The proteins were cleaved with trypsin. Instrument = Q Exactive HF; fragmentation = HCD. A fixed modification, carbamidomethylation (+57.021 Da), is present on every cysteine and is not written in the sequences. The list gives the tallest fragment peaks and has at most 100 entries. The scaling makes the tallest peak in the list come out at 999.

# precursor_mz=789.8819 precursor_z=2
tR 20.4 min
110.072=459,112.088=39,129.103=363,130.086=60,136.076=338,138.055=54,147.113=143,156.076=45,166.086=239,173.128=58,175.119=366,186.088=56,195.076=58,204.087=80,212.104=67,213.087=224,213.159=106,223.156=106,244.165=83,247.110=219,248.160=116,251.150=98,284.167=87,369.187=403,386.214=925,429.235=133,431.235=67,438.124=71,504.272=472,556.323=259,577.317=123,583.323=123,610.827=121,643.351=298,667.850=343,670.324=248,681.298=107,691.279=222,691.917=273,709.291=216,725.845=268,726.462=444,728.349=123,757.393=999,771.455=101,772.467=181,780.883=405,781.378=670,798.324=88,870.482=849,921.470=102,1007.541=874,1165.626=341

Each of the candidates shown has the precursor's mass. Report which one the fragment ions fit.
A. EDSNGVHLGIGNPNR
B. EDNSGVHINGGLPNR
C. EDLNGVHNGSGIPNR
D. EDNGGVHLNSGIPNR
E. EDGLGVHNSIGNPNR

D
Matching b and y ions: 3 for A, 5 for B, 5 for C, 11 for D and 4 for E.

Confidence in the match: 90%
Labelled peaks:
| m/z | ion |
|---|---|
| 175.119 | y1 |
| 386.214 | y3 |
| 556.323 | y5 |
| 643.351 | y6 |
| 757.393 | y7 |
| 870.482 | y8 |
| 1007.541 | y9 |
| 504.272 | y9++ |
| 610.827 | y12++ |
| 667.850 | y13++ |
| 709.291 | b7 |
| 369.187 | y3-NH3 |
| 691.279 | b7-H2O |
| 681.298 | a7 |
| 780.883 | prec-H2O++ |
| 781.378 | prec-NH3++ |
| 212.104 | internal PN |
| 223.156 | internal HL-CO |
| 251.150 | internal HL |
| 110.072 | imm. H |
| 112.088 | imm. R-NH3 |